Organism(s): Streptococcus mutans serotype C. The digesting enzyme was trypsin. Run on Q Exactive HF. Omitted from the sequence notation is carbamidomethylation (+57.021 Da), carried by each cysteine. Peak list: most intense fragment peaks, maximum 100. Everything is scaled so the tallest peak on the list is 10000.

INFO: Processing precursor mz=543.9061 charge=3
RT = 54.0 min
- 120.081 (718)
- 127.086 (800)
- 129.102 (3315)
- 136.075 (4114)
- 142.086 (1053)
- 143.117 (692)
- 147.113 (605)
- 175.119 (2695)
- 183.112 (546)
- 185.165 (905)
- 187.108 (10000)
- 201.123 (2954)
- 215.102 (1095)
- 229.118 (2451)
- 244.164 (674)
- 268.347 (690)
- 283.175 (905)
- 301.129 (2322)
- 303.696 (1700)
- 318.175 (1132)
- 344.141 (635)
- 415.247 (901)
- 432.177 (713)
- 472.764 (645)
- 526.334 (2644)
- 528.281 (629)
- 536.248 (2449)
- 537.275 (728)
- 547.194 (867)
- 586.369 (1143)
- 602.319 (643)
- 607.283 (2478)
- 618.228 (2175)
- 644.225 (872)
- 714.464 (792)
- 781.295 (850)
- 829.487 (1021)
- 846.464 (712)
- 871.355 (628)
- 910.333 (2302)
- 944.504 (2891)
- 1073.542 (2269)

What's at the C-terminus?
Residue: lysine (K).

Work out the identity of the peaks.
y2-17 (187.108), imm Y (136.075), y1-18 (129.102), y6 (607.283), y5 (536.248), b2 (301.129), b7 (910.333), b5 (618.228), y3 (318.175), b4 (547.194), b6 (781.295), y1 (147.113)

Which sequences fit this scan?
YHMDAYELASMNGK - 0.99

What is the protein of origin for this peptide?
Putative hydrolase SMU_367 (SMU_367, Q8DVU8), residues 47 to 60.